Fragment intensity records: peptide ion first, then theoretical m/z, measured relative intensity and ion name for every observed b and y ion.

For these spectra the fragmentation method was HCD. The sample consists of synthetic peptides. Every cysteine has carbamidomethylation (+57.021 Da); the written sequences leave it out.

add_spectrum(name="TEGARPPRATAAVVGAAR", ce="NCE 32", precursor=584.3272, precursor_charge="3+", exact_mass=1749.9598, msms=[(175.119,956,"y1"),(231.098,425,"b2"),(288.119,181,"b3"),(374.215,199,"y4"),(433.236,317,"b8^2+"),(473.283,320,"y5"),(515.257,326,"b5"),(519.278,213,"b10^2+"),(572.352,131,"y6"),(618.862,999,"y13^2+"),(639.849,277,"b13^2+"),(643.389,169,"y7"),(714.426,118,"y8"),(717.894,324,"b15^2+"),(753.413,933,"b16^2+"),(788.931,530,"b17^2+"),(886.510,174,"y10")])

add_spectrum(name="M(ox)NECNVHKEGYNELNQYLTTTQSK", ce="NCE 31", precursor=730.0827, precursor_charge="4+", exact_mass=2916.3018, msms=[(147.113,149,"y1"),(234.145,139,"y2"),(262.086,187,"b2"),(362.203,116,"y3"),(391.128,162,"b3"),(463.251,206,"y4"),(541.217,96,"b13^3+"),(564.299,453,"y5"),(616.926,79,"b15^3+"),(665.346,999,"y6"),(746.801,92,"b12^2+"),(778.430,887,"y7"),(811.322,273,"b13^2+"),(867.864,173,"b14^2+"),(924.886,181,"b15^2+"),(941.494,540,"y8"),(988.915,229,"b16^2+")])

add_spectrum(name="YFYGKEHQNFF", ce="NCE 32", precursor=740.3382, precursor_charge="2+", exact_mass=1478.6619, msms=[(166.086,155,"y1"),(311.139,999,"b2"),(584.265,314,"b9^2+"),(585.272,267,"y9^2+"),(658.807,193,"y10^2+"),(659.319,153,"b5"),(1006.474,542,"y8"),(1169.537,582,"y9")])

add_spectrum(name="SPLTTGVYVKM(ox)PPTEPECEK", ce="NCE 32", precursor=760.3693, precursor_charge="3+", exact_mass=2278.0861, msms=[(147.113,101,"y1"),(185.092,373,"b2"),(298.176,163,"b3"),(399.224,119,"b4"),(436.186,122,"y3"),(495.216,75,"y8^2+"),(543.742,311,"y9^2+"),(557.293,38,"b6"),(565.229,37,"y4"),(656.361,78,"b7"),(662.281,521,"y5"),(681.307,66,"y11^2+"),(791.324,56,"y6"),(812.373,57,"y13^2+"),(819.425,50,"b8"),(890.418,42,"y15^2+"),(892.372,85,"y7"),(940.942,47,"y16^2+"),(989.424,287,"y8"),(991.466,131,"y17^2+"),(1086.477,999,"y9"),(1233.513,97,"y10"),(1361.608,45,"y11")])

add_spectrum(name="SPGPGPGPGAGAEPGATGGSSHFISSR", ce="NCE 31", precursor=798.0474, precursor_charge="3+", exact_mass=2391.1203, msms=[(175.119,91,"y1"),(185.092,50,"b2"),(242.114,57,"b3"),(262.151,44,"y2"),(339.166,33,"b4"),(349.183,195,"y3"),(373.701,65,"y6^2+"),(396.188,48,"b5"),(417.217,55,"y7^2+"),(460.733,55,"y8^2+"),(462.267,149,"y4"),(489.244,67,"y9^2+"),(517.754,159,"y10^2+"),(550.262,63,"b7"),(568.278,275,"y11^2+"),(603.797,80,"y12^2+"),(609.336,200,"y5"),(632.307,76,"y13^2+"),(680.834,999,"y14^2+"),(704.336,62,"b9"),(745.355,50,"y15^2+"),(746.394,130,"y6"),(775.373,101,"b10"),(809.384,51,"y17^2+"),(832.395,161,"b11"),(833.426,134,"y7"),(892.403,36,"b22^2+"),(903.432,258,"b12"),(920.458,76,"y8"),(921.940,85,"y20^2+"),(950.451,47,"y21^2+"),(977.480,159,"y9"),(998.977,91,"y22^2+"),(1027.488,38,"y23^2+"),(1032.474,525,"b13"),(1034.501,438,"y10"),(1076.014,52,"y24^2+"),(1104.525,51,"y25^2+"),(1135.549,301,"y11"),(1186.549,33,"b15"),(1206.586,52,"y12"),(1257.586,45,"b16"),(1263.608,113,"y13"),(1360.660,219,"y14")])

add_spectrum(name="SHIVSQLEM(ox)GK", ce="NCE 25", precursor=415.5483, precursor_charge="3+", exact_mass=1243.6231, msms=[(147.113,222,"y1"),(204.134,69,"y2"),(225.098,359,"b2"),(262.645,49,"b5^2+"),(297.152,197,"y5^2+"),(338.182,646,"b3"),(351.170,292,"y3"),(437.251,733,"b4"),(480.212,999,"y4"),(524.283,340,"b5"),(593.296,864,"y5"),(652.341,383,"b6")])

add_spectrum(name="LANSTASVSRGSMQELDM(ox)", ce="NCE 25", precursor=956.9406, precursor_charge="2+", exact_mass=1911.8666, msms=[(166.053,415,"y1"),(281.080,999,"y2"),(299.171,256,"b3"),(394.164,325,"y3"),(487.251,526,"b5"),(523.207,193,"y4"),(558.288,136,"b6"),(760.362,322,"b15^2+"),(816.904,134,"b16^2+"),(864.880,184,"y16^2+"),(900.399,114,"y17^2+"),(987.522,413,"b10"),(1131.575,233,"b12"),(1169.493,449,"y10"),(1262.616,368,"b13"),(1268.561,229,"y11"),(1355.593,424,"y12"),(1390.674,414,"b14"),(1426.630,389,"y13"),(1519.717,447,"b15"),(1614.710,133,"y15"),(1632.801,402,"b16")])

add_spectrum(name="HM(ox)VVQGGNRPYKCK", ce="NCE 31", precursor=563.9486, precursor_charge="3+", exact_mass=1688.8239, msms=[(147.113,265,"y1"),(285.102,476,"b2"),(307.143,510,"y2"),(483.253,185,"y7^2+"),(540.274,217,"y9^2+"),(653.838,470,"y11^2+"),(692.351,399,"b12^2+"),(703.372,999,"y12^2+"),(776.890,625,"y13^2+")])

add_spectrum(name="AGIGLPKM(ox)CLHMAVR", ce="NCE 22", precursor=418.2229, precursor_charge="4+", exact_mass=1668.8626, msms=[(129.066,71,"b2"),(175.119,22,"y1"),(242.150,49,"b3"),(345.224,10,"y3"),(398.876,52,"b11^3+"),(412.255,8,"b5"),(420.212,305,"y10^3+"),(457.907,45,"y11^3+"),(476.914,684,"y12^3+"),(514.609,401,"y13^3+"),(517.241,37,"y8^2+"),(533.616,999,"y14^3+"),(581.288,24,"y9^2+"),(597.810,68,"b11^2+"),(629.815,358,"y10^2+"),(686.357,12,"y11^2+"),(714.867,135,"y12^2+"),(1033.474,5,"y8")])

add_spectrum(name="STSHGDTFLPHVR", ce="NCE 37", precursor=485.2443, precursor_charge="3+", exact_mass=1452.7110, msms=[(175.119,177,"y1"),(189.087,20,"b2"),(206.127,77,"y3^2+"),(254.653,207,"y4^2+"),(274.187,101,"y2"),(293.117,3,"b6^2+"),(311.195,6,"y5^2+"),(343.641,5,"b7^2+"),(411.246,230,"y3"),(413.178,48,"b4"),(470.199,32,"b5"),(508.299,999,"y4"),(585.226,85,"b6"),(589.807,9,"y10^2+"),(621.383,73,"y5"),(686.274,145,"b7"),(768.452,20,"y6"),(833.342,71,"b8"),(869.499,18,"y7"),(946.427,7,"b9"),(984.526,8,"y8"),(1041.548,31,"y9")])